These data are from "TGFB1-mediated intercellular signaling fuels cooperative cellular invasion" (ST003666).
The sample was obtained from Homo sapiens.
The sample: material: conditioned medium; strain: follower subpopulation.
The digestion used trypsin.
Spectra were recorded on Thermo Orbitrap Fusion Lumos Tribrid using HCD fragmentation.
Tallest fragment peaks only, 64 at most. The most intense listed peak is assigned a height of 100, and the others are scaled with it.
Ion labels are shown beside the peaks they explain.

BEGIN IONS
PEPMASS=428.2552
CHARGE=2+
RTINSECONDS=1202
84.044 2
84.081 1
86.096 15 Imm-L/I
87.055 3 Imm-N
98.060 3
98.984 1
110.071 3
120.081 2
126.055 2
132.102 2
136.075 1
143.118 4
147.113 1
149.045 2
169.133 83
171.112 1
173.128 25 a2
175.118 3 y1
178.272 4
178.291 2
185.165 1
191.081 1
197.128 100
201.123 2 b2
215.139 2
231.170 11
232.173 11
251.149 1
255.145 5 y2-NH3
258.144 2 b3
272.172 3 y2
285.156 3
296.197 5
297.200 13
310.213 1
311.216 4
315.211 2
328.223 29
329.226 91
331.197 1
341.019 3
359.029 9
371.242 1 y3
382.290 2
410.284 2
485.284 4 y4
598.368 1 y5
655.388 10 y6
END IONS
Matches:
- SLGINVPR, 0.85
Explained intensity: 16% | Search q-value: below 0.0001 | Protein's organism: Homo sapiens | Measured neutral mass: 854.496 Da | Termini: one end was not made by the enzyme